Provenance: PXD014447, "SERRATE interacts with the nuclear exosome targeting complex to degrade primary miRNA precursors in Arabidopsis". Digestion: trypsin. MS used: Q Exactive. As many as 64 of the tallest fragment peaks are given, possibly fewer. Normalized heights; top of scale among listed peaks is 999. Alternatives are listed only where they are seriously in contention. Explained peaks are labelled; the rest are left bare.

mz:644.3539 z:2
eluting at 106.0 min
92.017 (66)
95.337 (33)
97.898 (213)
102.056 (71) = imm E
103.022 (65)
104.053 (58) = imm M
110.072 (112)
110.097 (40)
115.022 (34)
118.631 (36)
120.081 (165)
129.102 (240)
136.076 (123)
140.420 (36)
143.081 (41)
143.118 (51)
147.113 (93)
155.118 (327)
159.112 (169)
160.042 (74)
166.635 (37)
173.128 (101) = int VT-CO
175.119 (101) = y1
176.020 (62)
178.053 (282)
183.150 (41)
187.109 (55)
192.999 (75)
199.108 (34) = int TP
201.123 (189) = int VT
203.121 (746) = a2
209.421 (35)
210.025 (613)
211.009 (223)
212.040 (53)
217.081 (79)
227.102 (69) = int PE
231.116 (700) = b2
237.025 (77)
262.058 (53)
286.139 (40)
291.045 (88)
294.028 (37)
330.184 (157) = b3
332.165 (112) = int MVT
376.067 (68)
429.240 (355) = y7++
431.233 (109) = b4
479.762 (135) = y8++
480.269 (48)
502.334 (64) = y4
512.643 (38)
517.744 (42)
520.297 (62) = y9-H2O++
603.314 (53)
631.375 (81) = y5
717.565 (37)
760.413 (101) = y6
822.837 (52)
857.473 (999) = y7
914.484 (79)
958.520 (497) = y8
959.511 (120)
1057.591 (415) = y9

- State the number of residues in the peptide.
  11 residues long.

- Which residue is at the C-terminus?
  Arginine, R.

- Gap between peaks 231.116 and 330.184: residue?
  The separation is 99.068, consistent with valine (V) at residue mass 99.068.

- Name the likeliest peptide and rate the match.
    VMVTPEEIITR (prob. 99%)

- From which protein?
  Myosin-5 (XI-1, Q39160), residues 373 to 383 (other genes whose proteins hold it: 3).

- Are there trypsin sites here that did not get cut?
  No site was missed.

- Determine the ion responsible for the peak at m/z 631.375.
  m/z 631.375 is due to y5, that is, the last 5 residues (EIITR), charge 1+.